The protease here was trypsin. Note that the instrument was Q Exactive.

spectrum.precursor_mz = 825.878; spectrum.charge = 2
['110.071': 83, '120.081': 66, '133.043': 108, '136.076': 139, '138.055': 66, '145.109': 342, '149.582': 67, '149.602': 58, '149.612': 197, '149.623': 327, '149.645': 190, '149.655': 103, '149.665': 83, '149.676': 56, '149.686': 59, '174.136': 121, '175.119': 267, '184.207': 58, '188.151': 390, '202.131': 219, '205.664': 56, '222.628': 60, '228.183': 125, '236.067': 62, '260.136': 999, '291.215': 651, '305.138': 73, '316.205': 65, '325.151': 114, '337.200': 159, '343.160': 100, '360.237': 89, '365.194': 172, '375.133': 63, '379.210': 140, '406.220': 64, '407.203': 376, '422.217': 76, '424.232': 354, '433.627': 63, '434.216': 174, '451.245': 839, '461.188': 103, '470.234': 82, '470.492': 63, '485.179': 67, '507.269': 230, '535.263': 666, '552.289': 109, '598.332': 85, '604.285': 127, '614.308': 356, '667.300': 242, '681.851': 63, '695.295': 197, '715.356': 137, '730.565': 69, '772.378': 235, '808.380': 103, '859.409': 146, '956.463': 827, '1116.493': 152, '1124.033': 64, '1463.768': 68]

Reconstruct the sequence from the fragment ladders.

The precursor at m/z 825.878 with charge 2+ has a neutral mass of 1649.741 Da.

We read the y series from the C-terminus, starting from water plus a proton (19.018):
y1 291.215: +272.197 = K(+144.10)
y2 451.245: +160.030 = C(+57.02)
y3 614.308: +163.063 = Y
y4 715.356: +101.048 = T
y5 772.378: +57.022 = G
y6 859.409: +87.031 = S
y7 956.463: +97.054 = P
y8 1116.493: +160.030 = C(+57.02)
How far from the last y ion to MH+? 534.26 = a gap that this step does not resolve

b series, reading in from the N-terminus, initial value a proton (1.007):
b1 260.136: +259.129 = D with the terminal +144.10
b2 407.203: +147.067 = F
b3 535.263: +128.060 = Q
b4 695.295: +160.032 = C(+57.02)

(itraq4)-DFQC(cam)PSGTYC(cam)K(itraq4) matches; calculated mass 1649.742 Da.

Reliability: confident
Annotation:
291.215	y1
451.245	y2
614.308	y3
715.356	y4
772.378	y5
859.409	y6
956.463	y7
1116.493	y8
260.136	b1
407.203	b2
535.263	b3
695.295	b4
434.216	y2-17
379.210	a2
507.269	a3
667.300	a4
343.160	internal PSGT
120.081	immonium F
133.043	immonium C(cam)
136.076	immonium Y
145.109	intact tag